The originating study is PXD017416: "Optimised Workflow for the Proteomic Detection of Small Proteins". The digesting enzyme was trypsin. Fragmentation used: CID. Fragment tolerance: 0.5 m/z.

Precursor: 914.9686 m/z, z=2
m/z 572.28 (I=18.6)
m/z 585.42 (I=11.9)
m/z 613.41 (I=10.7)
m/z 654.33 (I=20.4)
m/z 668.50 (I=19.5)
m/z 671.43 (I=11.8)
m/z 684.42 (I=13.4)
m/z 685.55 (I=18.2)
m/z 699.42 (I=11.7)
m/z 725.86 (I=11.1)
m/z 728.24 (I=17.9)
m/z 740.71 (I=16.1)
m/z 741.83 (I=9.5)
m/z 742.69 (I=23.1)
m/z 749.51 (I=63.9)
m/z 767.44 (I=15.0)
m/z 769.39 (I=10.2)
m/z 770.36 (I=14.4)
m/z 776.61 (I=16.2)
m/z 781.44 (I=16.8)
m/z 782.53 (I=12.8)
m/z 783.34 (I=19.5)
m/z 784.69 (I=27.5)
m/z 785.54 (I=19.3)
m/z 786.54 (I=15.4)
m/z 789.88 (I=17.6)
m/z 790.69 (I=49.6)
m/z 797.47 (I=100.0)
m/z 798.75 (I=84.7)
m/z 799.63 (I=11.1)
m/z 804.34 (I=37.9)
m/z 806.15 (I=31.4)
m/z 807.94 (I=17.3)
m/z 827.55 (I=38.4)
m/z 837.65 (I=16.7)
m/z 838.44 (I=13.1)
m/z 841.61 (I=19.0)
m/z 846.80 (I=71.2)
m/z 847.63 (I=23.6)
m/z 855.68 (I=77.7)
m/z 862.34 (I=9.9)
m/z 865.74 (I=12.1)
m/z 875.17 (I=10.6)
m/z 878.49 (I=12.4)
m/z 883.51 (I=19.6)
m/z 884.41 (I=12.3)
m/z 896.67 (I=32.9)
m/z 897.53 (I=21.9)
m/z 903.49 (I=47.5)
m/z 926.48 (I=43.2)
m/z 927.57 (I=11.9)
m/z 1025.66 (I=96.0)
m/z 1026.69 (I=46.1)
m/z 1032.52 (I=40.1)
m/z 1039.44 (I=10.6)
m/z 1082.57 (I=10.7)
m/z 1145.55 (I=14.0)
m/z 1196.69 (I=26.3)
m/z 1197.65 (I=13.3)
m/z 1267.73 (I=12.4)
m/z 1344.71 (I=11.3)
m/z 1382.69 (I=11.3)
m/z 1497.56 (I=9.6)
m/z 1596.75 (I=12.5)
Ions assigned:
ion	m/z
y8	804.34
y9	903.49
y10	1032.52
y11	1145.55
y13	1344.71
y17²⁺	865.74
b6	613.41
b7	684.42
b8	797.47
b9	926.48
b10	1025.66
b11	1082.57
b12	1196.69
b13	1267.73
b14	1382.69
b15²⁺	749.51
b16	1596.75
b17²⁺	855.68
a6	585.42
b9 iso1	927.57
b10 iso1	1026.69
b12 iso1	1197.65
Suggested sequence: VVGNDKALEVGNADDVLT
Certainty: 0.99
Modified residues: none; Chemical formula: C77H129N21O30; Monoisotopic mass: 1827.9214 Da; Explained intensity: 45%; Bonds covered: 14 of 17; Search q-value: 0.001; Observed mass: 1827.923 Da; Cleavage: one end was not made by the enzyme; Residues the ladder does not order: V2-D5